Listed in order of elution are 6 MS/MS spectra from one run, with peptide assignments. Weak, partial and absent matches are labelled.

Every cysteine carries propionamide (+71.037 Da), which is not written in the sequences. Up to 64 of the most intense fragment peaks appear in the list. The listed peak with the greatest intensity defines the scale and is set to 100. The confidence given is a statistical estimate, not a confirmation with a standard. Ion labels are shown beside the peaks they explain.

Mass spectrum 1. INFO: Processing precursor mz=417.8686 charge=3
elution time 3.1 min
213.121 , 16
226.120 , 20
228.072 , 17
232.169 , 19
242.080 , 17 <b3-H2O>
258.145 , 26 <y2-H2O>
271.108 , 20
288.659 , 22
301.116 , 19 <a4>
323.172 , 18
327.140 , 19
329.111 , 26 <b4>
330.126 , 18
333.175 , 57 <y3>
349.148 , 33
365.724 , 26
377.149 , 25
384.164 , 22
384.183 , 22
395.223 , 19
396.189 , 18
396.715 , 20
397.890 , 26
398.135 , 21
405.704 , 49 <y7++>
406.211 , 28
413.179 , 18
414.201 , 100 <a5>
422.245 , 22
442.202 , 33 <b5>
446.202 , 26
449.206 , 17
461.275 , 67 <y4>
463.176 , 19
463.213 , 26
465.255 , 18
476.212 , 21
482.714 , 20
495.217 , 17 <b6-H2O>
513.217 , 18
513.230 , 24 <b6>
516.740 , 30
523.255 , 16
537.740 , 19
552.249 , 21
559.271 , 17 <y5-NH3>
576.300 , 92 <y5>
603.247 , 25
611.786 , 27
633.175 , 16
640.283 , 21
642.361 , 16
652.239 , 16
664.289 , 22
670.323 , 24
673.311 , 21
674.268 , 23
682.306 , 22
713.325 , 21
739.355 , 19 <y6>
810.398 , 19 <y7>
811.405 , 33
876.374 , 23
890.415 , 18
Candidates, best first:
  GSDS[Dehydrated]IAYDKGEK, speculative, 35%
  GS[Dehydrated]DSIAYDKGEK, speculative, 25%
  GSD[Dehydrated]SIAYDKGEK, speculative, 25%
Same sequence; the site is what is uncertain.
Protein: Alpha-adducin (ADD1, P35611)

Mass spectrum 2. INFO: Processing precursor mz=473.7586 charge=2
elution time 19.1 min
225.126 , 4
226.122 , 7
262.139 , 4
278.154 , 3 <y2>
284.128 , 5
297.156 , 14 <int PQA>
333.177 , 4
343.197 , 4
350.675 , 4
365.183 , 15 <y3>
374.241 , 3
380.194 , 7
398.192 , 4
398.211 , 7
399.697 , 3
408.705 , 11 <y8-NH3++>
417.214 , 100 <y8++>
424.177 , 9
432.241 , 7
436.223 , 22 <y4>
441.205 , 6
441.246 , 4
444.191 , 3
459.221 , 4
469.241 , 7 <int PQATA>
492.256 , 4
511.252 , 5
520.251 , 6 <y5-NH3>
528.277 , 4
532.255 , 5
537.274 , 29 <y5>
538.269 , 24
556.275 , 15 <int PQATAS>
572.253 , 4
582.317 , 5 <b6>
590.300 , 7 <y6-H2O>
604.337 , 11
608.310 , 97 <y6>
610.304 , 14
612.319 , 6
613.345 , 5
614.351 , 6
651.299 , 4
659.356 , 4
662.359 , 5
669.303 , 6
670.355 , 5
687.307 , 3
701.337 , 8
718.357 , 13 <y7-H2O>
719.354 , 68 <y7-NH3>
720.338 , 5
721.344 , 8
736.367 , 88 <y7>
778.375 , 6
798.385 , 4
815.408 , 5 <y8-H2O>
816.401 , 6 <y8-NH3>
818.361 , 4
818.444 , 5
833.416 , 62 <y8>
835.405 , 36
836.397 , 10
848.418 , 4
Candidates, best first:
  IPQATASMK, firm, 99%
Modified residues: none
Molecular formula: C40H71N11O13S
Share of listed intensity explained: 66%
Protein: D-3-phosphoglycerate dehydrogenase (PHGDH, O43175)

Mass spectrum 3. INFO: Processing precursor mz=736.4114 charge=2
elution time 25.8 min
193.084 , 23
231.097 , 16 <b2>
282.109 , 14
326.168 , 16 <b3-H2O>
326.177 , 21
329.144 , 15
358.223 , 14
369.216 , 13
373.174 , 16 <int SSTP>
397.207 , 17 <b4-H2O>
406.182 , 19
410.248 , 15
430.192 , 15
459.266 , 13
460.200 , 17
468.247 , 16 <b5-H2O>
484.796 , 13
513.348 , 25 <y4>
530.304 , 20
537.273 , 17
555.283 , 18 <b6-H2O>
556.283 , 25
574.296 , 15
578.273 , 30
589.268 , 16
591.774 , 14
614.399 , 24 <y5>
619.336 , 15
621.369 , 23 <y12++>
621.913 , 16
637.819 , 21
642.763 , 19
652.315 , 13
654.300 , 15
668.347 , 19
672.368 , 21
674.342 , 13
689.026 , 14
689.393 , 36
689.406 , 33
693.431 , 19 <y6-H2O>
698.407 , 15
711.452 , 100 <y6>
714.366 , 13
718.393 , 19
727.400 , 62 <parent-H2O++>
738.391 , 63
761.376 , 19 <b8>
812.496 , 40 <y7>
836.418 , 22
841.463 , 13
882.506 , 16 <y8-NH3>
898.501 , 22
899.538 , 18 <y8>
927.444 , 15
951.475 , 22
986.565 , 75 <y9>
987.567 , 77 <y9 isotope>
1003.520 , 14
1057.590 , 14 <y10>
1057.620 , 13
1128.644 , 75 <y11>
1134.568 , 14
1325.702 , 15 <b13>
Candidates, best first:
  ETIAASSTPTPIRK, firm, 99%
Modified residues: none
Molecular formula: C63H110N18O22
Share of listed intensity explained: 46%
Protein: Arf-GAP with GTPase, ANK repeat and PH domain-containing protein 3 (AGAP3, Q96P47)

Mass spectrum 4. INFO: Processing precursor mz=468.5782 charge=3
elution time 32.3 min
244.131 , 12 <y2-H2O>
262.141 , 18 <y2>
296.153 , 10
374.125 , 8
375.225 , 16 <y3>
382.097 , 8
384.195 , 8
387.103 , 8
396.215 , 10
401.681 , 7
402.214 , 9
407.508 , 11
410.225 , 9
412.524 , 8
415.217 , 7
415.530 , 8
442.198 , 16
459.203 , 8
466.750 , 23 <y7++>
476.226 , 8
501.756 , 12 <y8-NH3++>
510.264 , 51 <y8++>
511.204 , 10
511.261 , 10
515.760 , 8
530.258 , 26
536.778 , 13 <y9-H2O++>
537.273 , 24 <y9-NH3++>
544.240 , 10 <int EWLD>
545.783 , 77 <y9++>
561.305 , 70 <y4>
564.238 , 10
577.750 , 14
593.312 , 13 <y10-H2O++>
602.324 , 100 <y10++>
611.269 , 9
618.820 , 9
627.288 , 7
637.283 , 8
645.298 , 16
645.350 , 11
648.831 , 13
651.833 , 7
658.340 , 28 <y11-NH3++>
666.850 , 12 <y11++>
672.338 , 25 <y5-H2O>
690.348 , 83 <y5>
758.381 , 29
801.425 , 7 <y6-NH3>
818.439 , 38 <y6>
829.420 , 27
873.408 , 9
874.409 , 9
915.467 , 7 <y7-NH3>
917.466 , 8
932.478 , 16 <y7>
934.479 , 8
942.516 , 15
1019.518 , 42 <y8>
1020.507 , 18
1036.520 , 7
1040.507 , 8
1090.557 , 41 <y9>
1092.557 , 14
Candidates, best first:
  AELASNKEWLDK, firm, 99%
Modified residues: none
Molecular formula: C62H98N16O21
Share of listed intensity explained: 62%
Protein: Spectrin beta chain, non-erythrocytic 1 (SPTBN1, Q01082)

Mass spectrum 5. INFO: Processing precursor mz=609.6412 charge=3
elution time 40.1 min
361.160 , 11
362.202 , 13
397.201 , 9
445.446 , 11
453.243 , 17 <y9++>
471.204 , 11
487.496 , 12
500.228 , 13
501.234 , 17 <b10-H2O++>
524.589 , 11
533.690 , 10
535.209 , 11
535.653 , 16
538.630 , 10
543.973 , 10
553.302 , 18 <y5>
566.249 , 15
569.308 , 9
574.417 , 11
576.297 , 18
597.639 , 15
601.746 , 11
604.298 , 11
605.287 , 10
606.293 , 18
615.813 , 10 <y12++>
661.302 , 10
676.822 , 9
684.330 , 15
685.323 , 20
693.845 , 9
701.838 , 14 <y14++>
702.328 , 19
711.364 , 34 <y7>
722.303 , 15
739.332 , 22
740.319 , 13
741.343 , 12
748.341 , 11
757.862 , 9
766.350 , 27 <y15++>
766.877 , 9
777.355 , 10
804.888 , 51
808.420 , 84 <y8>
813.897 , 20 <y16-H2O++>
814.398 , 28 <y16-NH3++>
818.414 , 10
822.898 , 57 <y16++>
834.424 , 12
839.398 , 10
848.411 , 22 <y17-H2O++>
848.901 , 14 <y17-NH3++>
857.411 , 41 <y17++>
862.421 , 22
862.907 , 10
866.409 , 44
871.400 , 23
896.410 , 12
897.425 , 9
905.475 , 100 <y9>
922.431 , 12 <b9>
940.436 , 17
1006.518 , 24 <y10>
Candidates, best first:
  LS[Dehydrated]LEGDHSTPPSAYGSVK, good, 85%
Modified residues: dehydration on S2
Molecular formula: C80H123N21O28
Share of listed intensity explained: 45%

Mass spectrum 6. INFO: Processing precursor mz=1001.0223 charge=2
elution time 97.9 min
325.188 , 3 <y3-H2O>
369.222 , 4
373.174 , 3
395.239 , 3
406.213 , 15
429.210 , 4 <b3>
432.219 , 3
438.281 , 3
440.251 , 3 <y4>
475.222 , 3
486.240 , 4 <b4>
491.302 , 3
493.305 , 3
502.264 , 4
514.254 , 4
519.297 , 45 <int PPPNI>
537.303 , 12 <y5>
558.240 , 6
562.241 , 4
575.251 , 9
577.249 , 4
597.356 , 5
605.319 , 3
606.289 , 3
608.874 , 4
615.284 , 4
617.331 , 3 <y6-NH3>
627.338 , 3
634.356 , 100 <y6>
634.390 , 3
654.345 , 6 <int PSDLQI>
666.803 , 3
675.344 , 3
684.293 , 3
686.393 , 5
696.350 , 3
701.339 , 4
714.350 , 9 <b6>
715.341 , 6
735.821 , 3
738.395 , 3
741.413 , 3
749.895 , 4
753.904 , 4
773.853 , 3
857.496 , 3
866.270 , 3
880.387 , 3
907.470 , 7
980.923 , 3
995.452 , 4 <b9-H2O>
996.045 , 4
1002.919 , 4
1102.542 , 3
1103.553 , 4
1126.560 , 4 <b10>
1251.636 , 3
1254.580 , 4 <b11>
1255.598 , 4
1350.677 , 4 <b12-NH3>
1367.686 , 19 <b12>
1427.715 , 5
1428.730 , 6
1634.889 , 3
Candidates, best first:
  EIWGVEPSDLQIPPPNIP, good, 90%
Modified residues: none
Molecular formula: C93H141N21O28
Share of listed intensity explained: 53%
Protein: Glycogen phosphorylase, brain form (PYGB, P11216)

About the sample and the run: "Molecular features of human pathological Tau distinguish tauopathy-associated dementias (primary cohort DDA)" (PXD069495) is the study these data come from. organism=Homo sapiens. Sample details: material: cerebral cortex; clinical group: Alzheimer disease; extract: sarkosyl-insoluble fraction. Digestion enzyme: trypsin. The instrument in this experiment was timsTOF Pro.